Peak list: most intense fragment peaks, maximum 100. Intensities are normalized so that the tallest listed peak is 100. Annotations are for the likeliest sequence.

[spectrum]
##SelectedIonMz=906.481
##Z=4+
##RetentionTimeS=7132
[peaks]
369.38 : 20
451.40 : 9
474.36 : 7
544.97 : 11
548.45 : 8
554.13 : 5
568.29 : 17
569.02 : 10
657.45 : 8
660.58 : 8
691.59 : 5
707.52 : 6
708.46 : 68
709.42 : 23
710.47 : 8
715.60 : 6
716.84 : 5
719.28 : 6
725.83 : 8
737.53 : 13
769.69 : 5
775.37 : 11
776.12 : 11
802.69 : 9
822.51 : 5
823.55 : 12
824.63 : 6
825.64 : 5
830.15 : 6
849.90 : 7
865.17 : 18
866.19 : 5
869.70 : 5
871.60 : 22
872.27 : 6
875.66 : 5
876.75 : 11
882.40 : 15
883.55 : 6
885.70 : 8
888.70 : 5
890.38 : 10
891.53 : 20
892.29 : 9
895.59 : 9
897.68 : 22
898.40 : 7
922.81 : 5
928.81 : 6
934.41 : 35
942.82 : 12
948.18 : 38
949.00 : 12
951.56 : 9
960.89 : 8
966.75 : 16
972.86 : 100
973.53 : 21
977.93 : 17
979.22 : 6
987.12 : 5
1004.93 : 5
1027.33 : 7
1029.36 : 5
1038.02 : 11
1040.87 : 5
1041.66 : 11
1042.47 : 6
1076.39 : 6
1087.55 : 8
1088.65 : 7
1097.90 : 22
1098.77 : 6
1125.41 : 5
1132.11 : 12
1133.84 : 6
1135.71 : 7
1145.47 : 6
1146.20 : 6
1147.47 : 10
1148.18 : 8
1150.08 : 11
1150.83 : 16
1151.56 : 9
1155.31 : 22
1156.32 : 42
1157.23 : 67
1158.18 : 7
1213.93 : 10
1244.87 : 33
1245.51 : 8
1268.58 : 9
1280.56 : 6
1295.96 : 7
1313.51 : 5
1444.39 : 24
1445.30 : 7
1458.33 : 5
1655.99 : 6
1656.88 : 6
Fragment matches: 451.40 = y1 +K[+304.2071], 708.46 = y3 +PC[+57.0215], 823.55 = y4 +D, 951.56 = y5 +Q, 544.97 = y6++ +H, 715.60 = y9++ +VQN, 865.17 = y11++ +WL, 987.12 = y13++ +ED, 1244.87 = y18++, 737.53 = b1 +[+304.2071]-K[+304.2071], 369.38 = b1++, 474.36 = b3++ +PL, 1135.71 = b5 +ST, 568.29 = b5++, 660.58 = b7++ +PS, 775.37 = b9++ +MV, 890.38 = b11++ +TE, 948.18 = b12++ +D, 1097.90 = b14++ +WL, 1147.47 = b15++ +V, 1268.58 = b17++ +QN, 934.41 = b19+++ +HQ, 1458.33 = b20++ +D, 972.86 = b20+++, 709.42 = y3 isotope, 824.63 = y4 isotope
Matches: {"[+304.2071]-K[+304.2071]PLSTPSMVTEDWLVQNHQDPC[+57.0215]K[+304.2071]": "99%"}
Theoretical neutral mass: 3621.9105 Da
Bond coverage: 15 of 22
Source protein: Nuclear receptor coactivator 4 (NCOA4, Q13772)
Location: 377-399
Species: Homo sapiens
Measured neutral mass: 3621.895 Da

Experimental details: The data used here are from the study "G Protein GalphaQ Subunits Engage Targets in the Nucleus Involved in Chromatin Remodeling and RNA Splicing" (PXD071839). The sample analysed here came from Homo sapiens. Enzyme used for proteolysis: trypsin. Acquired on Orbitrap Fusion with CID. Low-resolution MS/MS; allow 0.5 m/z on fragment masses.